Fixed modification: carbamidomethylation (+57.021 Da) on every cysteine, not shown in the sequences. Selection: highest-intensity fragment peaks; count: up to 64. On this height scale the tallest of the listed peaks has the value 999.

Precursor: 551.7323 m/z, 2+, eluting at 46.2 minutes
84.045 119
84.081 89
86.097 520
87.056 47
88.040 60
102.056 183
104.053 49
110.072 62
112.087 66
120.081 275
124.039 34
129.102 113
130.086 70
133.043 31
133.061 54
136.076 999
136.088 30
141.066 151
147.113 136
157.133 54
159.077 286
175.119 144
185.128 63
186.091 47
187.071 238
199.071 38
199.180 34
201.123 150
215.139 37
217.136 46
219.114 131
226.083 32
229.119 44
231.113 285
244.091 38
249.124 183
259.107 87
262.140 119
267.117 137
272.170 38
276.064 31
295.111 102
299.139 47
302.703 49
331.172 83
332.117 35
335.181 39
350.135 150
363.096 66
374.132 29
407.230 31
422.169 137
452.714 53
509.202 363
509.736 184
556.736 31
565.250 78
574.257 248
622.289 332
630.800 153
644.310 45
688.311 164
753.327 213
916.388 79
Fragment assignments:
| m/z | ion |
|---|---|
| 147.113 | y1 +K |
| 262.140 | y2 +D |
| 422.169 | y3 +C |
| 509.202 | y4 +S |
| 622.289 | y5 +I |
| 753.327 | y6 +M |
| 916.388 | y7 +Y |
| 187.071 | b2 +GE |
| 350.135 | b3 +Y |
| 129.102 | y1-H2O |
| 130.086 | y1-NH3 |
| 159.077 | a2 |
| 201.123 | internal-IS |
| 267.117 | internal-YM-CO |
| 276.064 | internal-CD |
| 295.111 | internal-YM |
| 363.096 | internal-SCD |
| 84.045 | imm(E-H2O) |
| 84.081 | imm(K-NH3) |
| 86.097 | imm(L/I) |
| 88.040 | imm(D) |
| 102.056 | imm(E) |
| 104.053 | imm(M) |
| 133.043 | imm(C(cam)) |
| 136.076 | imm(Y) |
What it could be:
- GEYMISCDK - confident
Modified residues: only the fixed ones
Molecular formula: C45H71N11O17S2
Calculated mass: 1101.4471 Da
Precursor error: +2.7 ppm
Explained intensity: 59%
Cleavages seen: 7 of 8
Source protein: Aspartic protease 4 (asp-4, Q21966)
Protein positions: 326-334
Organism: Caenorhabditis elegans
Order not shown by the fragments: G1-E2

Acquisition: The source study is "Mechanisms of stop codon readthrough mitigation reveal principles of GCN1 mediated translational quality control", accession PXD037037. Species listed for the study: Caenorhabditis elegans and Homo sapiens. Enzyme: trypsin. Measured on Q Exactive HF (HCD).